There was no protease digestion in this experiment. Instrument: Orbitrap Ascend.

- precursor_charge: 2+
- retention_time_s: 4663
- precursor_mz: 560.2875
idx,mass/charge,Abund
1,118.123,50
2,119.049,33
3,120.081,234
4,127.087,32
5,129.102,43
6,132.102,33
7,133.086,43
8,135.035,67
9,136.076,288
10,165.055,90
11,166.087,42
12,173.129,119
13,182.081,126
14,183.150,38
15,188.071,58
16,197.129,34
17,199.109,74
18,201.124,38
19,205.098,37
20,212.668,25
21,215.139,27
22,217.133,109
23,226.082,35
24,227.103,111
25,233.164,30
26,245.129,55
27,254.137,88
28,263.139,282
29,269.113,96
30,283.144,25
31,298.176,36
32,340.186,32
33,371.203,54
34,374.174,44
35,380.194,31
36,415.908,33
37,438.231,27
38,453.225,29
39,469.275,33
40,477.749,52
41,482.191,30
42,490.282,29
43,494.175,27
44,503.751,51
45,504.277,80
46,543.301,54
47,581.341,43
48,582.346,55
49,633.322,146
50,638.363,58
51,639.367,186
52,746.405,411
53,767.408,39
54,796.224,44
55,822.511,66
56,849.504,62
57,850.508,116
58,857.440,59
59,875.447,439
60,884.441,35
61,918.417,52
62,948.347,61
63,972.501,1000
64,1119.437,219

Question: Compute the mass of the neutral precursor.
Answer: The value is 1118.560 Da, the product of (m/z − 1.00728) and 2.

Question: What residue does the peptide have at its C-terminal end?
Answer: Leucine or isoleucine [L/I].

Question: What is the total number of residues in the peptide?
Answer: 9 residues in total.

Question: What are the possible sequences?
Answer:
1. FPELEERSL (prob. 99%)

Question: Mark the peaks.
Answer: imm(F) = 120.081, y(1) = 132.102, PE-CO internal = 199.109, y(2)-H2O = 201.124, a(2) = 217.133, PE internal = 227.103, b(2) = 245.129, PEL internal = 340.186, b(3) = 374.174, y(7)++ = 438.231, y(8)-H2O++ = 477.749, y(4) = 504.277, y(5) = 633.322, y(6) = 746.405, y(7)-H2O = 857.440, y(7) = 875.447, y(8) = 972.501

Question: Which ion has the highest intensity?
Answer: The ion observed at m/z 972.501 is y(8). It represents the last 8 residues (PELEERSL), charge 1+.

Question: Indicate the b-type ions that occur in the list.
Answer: b2 and b3.

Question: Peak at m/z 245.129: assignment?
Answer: The ion at m/z 245.129 is b(2), corresponding to the first 2 residues (FP), charge 1+.

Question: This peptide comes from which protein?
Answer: Pecanex-like protein 3 (PCNX3, Q9H6A9), residues 1018 to 1026.